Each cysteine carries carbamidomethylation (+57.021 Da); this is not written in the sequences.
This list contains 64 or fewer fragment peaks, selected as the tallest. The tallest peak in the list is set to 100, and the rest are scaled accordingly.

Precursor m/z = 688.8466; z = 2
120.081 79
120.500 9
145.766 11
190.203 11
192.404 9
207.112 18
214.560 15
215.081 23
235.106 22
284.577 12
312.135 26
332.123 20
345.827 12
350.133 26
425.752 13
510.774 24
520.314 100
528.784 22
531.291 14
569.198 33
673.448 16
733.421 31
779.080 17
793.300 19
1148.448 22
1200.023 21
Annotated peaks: {"120.08": "imm F", "207.11": "a2", "235.11": "b2", "332.12": "b3-H2O", "350.13": "b3", "520.31": "y4", "733.42": "y7"}
Potential peptides:
  FSDFFGGVPIYK 0.90
Modifications: none
Elemental formula: C69H93N13O17
Calculated mass: 1375.6812 Da
Precursor error: -1.9 ppm
Bond coverage: 4 of 11
Precursor neutral mass: 1375.679 Da
Order not shown by the fragments: F1-S2, G6-V8, P9-K12

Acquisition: This one is from Paramecium tetraurelia. Protease: trypsin. Instrument used: timsTOF Pro 2.